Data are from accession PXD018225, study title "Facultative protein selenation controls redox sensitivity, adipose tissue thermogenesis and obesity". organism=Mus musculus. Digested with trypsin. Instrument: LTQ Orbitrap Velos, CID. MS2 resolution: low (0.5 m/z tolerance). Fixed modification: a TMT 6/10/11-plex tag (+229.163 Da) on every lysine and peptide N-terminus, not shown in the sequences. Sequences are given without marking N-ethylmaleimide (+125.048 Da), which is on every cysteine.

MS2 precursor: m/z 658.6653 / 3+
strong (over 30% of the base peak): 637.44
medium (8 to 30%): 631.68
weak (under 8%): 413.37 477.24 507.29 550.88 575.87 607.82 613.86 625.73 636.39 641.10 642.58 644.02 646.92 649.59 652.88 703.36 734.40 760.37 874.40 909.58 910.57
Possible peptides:
1) RFYEQM(ox)NGPVTSGSR: 90%
Formula: C81[13C]4H133N24[15N]O27S; Monoisotopic mass: 1972.9628 Da; Bond coverage: 2 of 14; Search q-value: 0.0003; Source protein: Elongation factor 1-delta (Eef1d, P57776); Order not fixed by the main ion series: R1-E4, Q5-G8, P9-R15
Peak labels:
| m/z | ion |
|---|---|
| 413.37 | b4²⁺ |
| 631.68 | y12-NH3²⁺ |
| 636.39 | b8²⁺ |
| 652.88 | precursor-H2O³⁺ |
| 703.36 | y7 |